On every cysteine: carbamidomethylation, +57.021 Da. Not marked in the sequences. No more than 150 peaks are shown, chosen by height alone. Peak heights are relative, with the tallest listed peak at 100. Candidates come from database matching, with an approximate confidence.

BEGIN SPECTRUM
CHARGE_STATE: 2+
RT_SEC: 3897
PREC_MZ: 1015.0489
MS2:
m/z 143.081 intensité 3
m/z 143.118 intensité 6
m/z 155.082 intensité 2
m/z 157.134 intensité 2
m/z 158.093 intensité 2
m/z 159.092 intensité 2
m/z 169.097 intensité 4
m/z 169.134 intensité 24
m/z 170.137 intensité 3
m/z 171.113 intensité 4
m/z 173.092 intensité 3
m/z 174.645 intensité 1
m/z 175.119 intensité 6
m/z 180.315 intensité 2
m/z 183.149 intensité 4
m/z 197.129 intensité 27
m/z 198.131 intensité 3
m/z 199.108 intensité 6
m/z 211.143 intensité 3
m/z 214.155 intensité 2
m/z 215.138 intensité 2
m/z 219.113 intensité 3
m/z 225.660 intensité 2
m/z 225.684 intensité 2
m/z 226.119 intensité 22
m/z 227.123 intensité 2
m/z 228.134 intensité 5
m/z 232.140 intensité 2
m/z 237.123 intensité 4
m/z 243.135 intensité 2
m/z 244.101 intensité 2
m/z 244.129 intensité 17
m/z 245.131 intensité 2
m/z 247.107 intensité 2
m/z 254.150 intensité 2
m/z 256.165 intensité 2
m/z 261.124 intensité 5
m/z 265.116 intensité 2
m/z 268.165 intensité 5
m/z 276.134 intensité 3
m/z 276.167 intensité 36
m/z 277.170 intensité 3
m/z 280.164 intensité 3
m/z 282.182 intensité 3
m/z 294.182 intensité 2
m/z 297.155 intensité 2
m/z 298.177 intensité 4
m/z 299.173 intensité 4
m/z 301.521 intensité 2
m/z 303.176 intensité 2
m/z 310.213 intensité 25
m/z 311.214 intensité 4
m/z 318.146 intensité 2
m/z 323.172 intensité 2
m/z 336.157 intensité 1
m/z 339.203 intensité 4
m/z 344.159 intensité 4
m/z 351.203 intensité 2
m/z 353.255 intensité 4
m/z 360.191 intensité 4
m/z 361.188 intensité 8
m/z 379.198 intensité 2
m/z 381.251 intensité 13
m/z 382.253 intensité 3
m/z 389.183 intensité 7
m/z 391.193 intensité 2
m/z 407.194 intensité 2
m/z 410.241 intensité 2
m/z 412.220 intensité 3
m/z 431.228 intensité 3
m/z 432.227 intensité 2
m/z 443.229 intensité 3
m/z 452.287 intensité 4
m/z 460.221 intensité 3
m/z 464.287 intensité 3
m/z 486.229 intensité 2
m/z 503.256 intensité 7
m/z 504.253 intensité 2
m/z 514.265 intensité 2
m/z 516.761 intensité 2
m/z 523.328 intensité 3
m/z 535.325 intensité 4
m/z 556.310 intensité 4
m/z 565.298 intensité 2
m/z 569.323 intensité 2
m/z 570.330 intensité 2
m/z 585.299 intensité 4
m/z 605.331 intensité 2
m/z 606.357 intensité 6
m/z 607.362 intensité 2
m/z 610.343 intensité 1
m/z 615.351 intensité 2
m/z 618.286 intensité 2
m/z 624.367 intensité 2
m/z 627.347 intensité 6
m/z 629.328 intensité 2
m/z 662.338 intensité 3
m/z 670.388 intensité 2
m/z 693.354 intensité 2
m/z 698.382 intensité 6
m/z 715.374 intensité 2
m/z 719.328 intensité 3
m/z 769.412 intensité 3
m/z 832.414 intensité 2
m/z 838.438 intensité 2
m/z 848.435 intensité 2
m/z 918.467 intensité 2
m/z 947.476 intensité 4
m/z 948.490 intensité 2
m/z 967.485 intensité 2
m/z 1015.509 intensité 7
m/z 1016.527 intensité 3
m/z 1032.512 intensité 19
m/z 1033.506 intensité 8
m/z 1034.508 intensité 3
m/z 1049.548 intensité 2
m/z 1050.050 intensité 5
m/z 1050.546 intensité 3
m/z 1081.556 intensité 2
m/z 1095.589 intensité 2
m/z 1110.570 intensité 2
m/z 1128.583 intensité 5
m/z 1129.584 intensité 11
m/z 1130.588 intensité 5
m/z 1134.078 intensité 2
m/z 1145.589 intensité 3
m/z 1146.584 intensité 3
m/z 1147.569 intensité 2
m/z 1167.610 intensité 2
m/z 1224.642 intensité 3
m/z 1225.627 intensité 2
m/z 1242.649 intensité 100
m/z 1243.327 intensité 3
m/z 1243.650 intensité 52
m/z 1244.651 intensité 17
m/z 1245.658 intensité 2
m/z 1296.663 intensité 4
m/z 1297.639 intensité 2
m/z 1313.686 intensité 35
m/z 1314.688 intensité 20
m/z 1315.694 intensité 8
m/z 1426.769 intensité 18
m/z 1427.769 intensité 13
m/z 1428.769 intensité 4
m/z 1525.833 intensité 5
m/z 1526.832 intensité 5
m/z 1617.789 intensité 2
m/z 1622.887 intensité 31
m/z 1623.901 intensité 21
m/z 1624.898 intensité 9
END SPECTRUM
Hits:
1) AATYPVLAPLPSWGLTDTR	99%
Mods: none
Molecular formula: C94H145N23O27
Monoisotopic mass: 2028.0680 Da
Precursor mass error: +7.5 ppm
Bond coverage: 13 of 18
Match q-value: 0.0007
Measured neutral mass: 2028.083 Da
Specificity: one end was not made by the enzyme
Residues whose order the peaks leave open: P11-G14, L15-T16
Annotation:
y11	1242.649
y11 iso1	1243.650
y2	276.167
y12	1313.686
y15	1622.887
int PV	197.129
int PVL	310.213
int PV-28	169.134
b3-18	226.119
y15 iso1	1623.901
y12 iso1	1314.688
y9	1032.512
y13	1426.769
b3	244.129
y11 iso2	1244.651
int PVLA	381.251
y13 iso1	1427.769
y15 iso2	1624.898
y12 iso2	1315.694
b4-18	389.183
int GL-28	143.118
y1	175.119
b7-18	698.382
y14	1525.833
int YP	261.124
y14 iso1	1526.832
int YPV	360.191
int PVL iso1	311.214
int AP	169.097
y13 iso2	1428.769
int TY-28	237.123
int LPS	298.177
int PL-28	183.149
int GL	171.113
y12-17	1296.663
b6-18	585.299
b2	143.081
int LAP	282.182
y10 iso1	1146.584
y11-18	1224.642
int LPS-18	280.164
y2 iso1	277.170
y10	1145.589
int PL	211.143
int PVLA iso1	382.253
int PV iso1	198.131
int PV-28 iso1	170.137
int AT	173.092
int ATY-18	318.146
y3	391.193
int TY-18	247.107
y11 iso3	1245.658
b3-18 iso1	227.123
a4	379.198
int LT	215.138
b3 iso1	245.131
y11-17	1225.627
int TY	265.116
y1-17	158.093
y9^2	516.761
y5	605.331
W immonium	159.092
b4	407.194
int AT-18	155.082
int ATY	336.157

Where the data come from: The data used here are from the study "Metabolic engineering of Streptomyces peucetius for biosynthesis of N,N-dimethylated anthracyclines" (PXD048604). The sample was sourced from Streptomyces peucetius subsp. caesius. Protease used: trypsin. MS2 spectra: HCD, acquired on Q Exactive HF.